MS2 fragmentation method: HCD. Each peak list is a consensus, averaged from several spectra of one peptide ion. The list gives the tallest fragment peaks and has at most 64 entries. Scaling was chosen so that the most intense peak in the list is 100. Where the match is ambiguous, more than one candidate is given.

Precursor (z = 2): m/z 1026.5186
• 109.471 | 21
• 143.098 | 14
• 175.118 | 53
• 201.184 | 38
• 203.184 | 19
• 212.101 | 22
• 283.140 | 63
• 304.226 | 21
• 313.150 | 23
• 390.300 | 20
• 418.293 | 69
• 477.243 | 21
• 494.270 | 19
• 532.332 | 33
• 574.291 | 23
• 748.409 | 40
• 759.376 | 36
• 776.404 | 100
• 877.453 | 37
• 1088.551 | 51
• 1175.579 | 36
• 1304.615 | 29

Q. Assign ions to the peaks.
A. y7 = 776.40, b1 = 418.29, int. PGQ = 283.14, y1 = 175.12, y10 = 1088.55, b4 = 748.41, b5 = 877.45, b8 = 1175.58, y7-NH3 = 759.38, b2 = 532.33, y12 = 1304.62, int. PNT = 313.15, int. PN = 212.10, y4-NH3 = 477.24, a1 = 390.30, y4 = 494.27

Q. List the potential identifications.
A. (itraq8)-LNTDESPNTPGQYGVR
Estimated confidence: 99%

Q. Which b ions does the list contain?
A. b1, b2, b4, b5 and b8.

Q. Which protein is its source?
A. Thioredoxin M2, chloroplastic (TRXM2, Q9SEU8), residues 136 to 151.

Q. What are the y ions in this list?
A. y1, y4, y7, y10 and y12.

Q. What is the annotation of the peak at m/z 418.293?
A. The peak at m/z 418.293 is b1: the first residue (L), charge 1+.